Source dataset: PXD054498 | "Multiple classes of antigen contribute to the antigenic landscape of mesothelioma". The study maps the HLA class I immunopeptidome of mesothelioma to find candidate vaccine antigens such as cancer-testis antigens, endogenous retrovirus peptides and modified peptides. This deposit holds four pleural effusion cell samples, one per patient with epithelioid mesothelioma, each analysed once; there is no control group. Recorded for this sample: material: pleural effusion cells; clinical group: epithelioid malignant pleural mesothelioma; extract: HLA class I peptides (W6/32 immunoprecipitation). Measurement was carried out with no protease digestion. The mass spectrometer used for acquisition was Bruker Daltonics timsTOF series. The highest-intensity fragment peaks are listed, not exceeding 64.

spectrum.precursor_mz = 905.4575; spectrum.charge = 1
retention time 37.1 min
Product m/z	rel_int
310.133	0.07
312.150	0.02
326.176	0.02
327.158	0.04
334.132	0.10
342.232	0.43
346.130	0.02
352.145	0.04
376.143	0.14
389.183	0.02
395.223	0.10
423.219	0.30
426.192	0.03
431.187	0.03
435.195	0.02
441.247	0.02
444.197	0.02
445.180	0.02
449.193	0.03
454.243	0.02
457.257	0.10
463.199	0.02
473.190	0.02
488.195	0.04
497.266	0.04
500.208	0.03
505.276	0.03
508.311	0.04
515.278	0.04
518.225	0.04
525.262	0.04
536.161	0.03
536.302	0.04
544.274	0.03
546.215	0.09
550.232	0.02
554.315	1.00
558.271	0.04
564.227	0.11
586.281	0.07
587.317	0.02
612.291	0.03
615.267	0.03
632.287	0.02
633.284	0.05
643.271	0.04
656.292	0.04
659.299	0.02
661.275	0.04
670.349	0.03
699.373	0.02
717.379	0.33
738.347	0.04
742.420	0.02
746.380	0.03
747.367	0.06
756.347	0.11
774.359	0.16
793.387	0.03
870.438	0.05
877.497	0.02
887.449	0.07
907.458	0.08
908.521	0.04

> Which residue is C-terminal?
Residue: leucine or isoleucine (L/I).

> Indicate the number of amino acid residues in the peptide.
Length: 8 residues.

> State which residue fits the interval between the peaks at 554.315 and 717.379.
The match is tyrosine (Y): gap 163.064, residue mass 163.063.

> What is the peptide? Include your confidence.
  TSYPDPIL	confident

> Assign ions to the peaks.
310.13 -> int. PDP | 342.23 -> y(3) | 352.15 -> b(3) | 376.14 -> int. YPD | 423.22 -> int. PDPI | 431.19 -> b(4)-H2O | 449.19 -> b(4) | 457.26 -> y(4) | 473.19 -> int. YPDP | 536.30 -> y(5)-H2O | 546.22 -> b(5)-H2O | 554.32 -> y(5) | 564.23 -> b(5) | 633.28 -> a(6) | 643.27 -> b(6)-H2O | 661.28 -> b(6) | 699.37 -> y(6)-H2O | 717.38 -> y(6) | 756.35 -> b(7)-H2O | 774.36 -> b(7) | 887.45 -> parent-H2O

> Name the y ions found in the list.
y3, y4, y5 and y6.